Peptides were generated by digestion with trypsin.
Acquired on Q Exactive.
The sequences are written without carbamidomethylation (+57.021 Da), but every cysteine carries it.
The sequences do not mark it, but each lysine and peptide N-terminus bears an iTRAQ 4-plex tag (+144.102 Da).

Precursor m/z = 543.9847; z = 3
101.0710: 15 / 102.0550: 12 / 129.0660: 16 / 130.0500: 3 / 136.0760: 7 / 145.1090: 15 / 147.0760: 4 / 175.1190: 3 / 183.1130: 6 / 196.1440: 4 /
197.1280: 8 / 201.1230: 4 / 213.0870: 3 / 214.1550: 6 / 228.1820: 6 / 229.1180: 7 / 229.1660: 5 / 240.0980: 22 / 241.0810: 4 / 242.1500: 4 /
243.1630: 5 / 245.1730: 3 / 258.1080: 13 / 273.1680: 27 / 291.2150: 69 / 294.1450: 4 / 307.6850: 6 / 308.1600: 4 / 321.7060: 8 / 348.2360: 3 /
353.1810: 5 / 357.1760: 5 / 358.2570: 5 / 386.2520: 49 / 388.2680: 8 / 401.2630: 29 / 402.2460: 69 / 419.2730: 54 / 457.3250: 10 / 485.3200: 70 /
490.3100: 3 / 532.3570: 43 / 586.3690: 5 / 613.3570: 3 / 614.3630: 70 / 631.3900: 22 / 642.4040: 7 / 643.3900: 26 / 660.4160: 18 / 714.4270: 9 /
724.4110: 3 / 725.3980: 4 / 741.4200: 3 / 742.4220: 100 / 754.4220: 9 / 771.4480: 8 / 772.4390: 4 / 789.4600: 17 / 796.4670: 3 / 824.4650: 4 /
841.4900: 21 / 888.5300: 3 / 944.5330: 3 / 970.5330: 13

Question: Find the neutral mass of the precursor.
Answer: It comes to 1628.932 Da, via (m/z − 1.00728) × 3.

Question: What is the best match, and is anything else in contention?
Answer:
- QLVEQVEQIQK [99%]

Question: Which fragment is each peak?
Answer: immonium Q = 101.0710, immonium E = 102.0550, cleaved tag = 145.1090, int VE-CO = 201.1230, int QI-CO = 214.1550, int VE = 229.1180, int EQ-H2O = 240.0980, int QI = 242.1500, a(1) = 245.1730, int EQ = 258.1080, b(1) = 273.1680, y(1) = 291.2150, int VEQ = 357.1760, a(2) = 358.2570, b(2) = 386.2520, y(2)-H2O = 401.2630, y(2)-NH3 = 402.2460, y(2) = 419.2730, a(3) = 457.3250, b(3) = 485.3200, y(3) = 532.3570, a(4) = 586.3690, b(4) = 614.3630, y(4)-H2O = 642.4040, y(4)-NH3 = 643.3900, y(4) = 660.4160, a(5) = 714.4270, b(5)-H2O = 724.4110, b(5)-NH3 = 725.3980, b(5) = 742.4220, y(5)-H2O = 771.4480, y(5)-NH3 = 772.4390, y(5) = 789.4600, b(6)-NH3 = 824.4650, b(6) = 841.4900, y(6) = 888.5300, b(7) = 970.5330

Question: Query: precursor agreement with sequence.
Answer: Taking 543.9853 as the calculated m/z, the error equals -1.1 ppm.

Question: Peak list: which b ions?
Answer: b1, b2, b3, b4, b5, b6 and b7.

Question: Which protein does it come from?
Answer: Transmembrane emp24 domain-containing protein 9 (Tmed9, Q99KF1), residues 170 to 180.